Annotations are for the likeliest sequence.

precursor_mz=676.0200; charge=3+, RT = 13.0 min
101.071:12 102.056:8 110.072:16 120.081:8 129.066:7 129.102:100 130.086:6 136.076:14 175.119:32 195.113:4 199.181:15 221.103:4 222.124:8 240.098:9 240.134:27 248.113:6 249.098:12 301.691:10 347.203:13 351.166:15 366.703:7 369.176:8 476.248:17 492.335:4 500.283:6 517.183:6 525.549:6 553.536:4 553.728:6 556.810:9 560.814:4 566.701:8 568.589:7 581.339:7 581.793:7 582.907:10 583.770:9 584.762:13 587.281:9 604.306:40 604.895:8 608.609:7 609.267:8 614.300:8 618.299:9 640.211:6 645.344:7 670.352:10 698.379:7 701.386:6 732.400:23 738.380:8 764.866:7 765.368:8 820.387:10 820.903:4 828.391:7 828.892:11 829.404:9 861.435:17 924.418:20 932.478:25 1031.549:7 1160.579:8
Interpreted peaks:
y1	175.119
y3	347.203
y4	476.248
y5	604.306
y6	732.400
y6^2	366.703
y7	861.435
y8	932.478
y9	1031.549
y10	1160.579
y12^2	701.386
b2	240.134
b3	369.176
b6	738.380
y5-NH3	587.281
b2-H2O	222.124
b3-H2O	351.166
precursor-NH3^3	670.352
immonium Q	101.071
immonium E	102.056
Likeliest peptide: (pyro)-QKEQQLKEVAEKQEATR - probable, 90%
Modifications: cyclisation to pyroglutamate on the N-terminus
Formula: C85H144N26O31
Calculated monoisotopic mass: 2025.0491 Da
Backbone bonds with an ion: 13 of 16
Organism: Homo sapiens

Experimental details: The sample under study is from Homo sapiens. Digestion: trypsin. Fragmentation method: HCD.